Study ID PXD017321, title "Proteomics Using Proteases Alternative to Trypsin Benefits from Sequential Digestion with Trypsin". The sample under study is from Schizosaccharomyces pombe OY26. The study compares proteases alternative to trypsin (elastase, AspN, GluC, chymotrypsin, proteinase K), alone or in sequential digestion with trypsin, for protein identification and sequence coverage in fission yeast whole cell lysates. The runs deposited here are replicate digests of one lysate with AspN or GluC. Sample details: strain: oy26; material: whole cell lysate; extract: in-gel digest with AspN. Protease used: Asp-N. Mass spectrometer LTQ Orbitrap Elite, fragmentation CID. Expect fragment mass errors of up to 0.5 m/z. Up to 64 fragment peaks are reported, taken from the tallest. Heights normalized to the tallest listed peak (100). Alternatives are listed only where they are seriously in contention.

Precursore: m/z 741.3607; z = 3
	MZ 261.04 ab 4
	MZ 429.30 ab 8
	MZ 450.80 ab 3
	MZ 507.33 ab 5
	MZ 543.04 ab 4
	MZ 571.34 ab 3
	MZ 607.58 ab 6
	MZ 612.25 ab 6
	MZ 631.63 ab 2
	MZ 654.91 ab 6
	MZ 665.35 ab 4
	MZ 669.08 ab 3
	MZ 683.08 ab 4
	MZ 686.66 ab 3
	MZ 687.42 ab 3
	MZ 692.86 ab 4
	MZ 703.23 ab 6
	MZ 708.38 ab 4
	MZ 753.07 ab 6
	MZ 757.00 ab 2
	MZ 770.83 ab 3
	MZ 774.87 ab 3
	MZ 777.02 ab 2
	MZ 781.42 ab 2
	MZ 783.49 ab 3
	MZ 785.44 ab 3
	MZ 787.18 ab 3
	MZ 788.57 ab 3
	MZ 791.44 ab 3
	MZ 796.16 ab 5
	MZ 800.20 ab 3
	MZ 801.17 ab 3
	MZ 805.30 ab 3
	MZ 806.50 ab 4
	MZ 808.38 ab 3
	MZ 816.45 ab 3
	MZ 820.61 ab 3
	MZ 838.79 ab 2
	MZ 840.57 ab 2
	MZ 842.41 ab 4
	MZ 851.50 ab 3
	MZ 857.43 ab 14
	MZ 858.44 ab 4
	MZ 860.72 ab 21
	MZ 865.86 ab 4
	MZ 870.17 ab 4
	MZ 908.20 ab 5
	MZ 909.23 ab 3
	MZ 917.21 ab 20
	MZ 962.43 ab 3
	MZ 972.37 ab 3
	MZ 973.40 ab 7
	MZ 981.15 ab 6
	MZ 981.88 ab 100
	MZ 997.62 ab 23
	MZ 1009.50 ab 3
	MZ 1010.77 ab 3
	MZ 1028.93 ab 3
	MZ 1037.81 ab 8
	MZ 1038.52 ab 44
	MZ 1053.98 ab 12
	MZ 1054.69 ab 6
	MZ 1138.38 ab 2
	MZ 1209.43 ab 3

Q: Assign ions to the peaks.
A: 981.88 is b17(2+) | 860.72 is b15(2+) | 917.21 is b16(2+) | 1053.98 is y18(2+) | 507.33 is b9(2+) | 261.04 is y2 | 1009.50 is y8 | 1209.43 is y10 | 1138.38 is y9

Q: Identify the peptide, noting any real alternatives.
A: DKSKIEAQLAEC[+57.0215]MSQLELE
Match confidence: 0.99

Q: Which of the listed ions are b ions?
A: b9, b15, b16 and b17.

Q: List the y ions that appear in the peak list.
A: y2, y8, y9, y10 and y18.

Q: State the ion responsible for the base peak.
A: The peak at m/z 981.88 is b17(2+): the first 17 residues (DKSKIEAQLAECMSQLE), charge 2+.

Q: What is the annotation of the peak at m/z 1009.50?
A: Peak m/z 1009.50 -> y8: the last 8 residues (CMSQLELE), charge 1+.